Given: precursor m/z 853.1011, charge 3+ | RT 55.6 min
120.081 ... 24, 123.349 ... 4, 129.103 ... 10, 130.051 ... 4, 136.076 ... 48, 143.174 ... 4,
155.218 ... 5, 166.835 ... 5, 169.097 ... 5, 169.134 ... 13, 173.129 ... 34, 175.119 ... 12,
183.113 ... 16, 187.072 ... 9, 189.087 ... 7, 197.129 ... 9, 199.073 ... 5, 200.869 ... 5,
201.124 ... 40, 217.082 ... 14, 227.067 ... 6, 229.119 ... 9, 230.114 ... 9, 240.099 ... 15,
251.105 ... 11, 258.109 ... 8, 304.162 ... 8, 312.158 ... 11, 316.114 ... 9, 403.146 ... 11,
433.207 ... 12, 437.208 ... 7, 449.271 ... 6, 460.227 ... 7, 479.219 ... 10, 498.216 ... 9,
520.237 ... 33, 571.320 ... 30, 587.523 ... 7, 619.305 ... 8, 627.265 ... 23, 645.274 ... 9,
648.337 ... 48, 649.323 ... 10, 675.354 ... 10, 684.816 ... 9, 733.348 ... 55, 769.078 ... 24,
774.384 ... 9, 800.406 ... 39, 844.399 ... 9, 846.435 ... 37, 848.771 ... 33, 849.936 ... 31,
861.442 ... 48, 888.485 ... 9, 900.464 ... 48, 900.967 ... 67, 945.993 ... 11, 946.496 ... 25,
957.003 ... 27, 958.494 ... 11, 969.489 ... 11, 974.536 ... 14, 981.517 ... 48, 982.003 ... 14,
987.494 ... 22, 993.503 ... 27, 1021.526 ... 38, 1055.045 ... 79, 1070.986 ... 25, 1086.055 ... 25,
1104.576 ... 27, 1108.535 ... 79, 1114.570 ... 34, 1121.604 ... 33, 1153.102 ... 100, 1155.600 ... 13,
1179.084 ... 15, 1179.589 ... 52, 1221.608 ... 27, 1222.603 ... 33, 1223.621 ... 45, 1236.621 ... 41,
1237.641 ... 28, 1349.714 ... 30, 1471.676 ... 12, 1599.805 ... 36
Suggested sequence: ISEGEELTVSYIDFLNVSEERK 0.99
Mods: none | Precursor mass error: +8.6 ppm | Matched intensity: 45% | Source protein: Histone-lysine N-methyltransferase SMYD1 (SMYD1, Q8NB12) | Residues: 242-263 | Protein's organism: Homo sapiens | Stretches of unproven order: S10-Y11, N16-V17, S18-K22
Ions assigned: 648.337 y(5), 861.442 y(7), 974.536 y(8), 1121.604 y(9), 1236.621 y(10), 1349.714 y(11), 675.354 y(11) 2+, 1599.805 y(13), 800.406 y(13) 2+, 849.936 y(14) 2+, 900.464 y(15) 2+, 957.003 y(16) 2+, 1021.526 y(17) 2+, 1086.055 y(18) 2+, 1114.570 y(19) 2+, 1179.084 y(20) 2+, 1222.603 y(21) 2+, 201.124 b(2), 645.274 b(6), 129.103 y(1)-H2O, 844.399 y(7)-NH3, 1104.576 y(9)-NH3, 183.113 b(2)-H2O, 312.158 b(3)-H2O, 498.216 b(5)-H2O, 627.265 b(6)-H2O, 173.129 a(2), 316.114 internal-EGE, 403.146 internal-SEGE, 479.219 internal-SYID, 120.081 imm. F, 136.076 imm. Y, 900.967 y(15) 2+ 13C

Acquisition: This sample is of Homo sapiens origin. The proteins had been digested by trypsin. How were the ions fragmented? By HCD.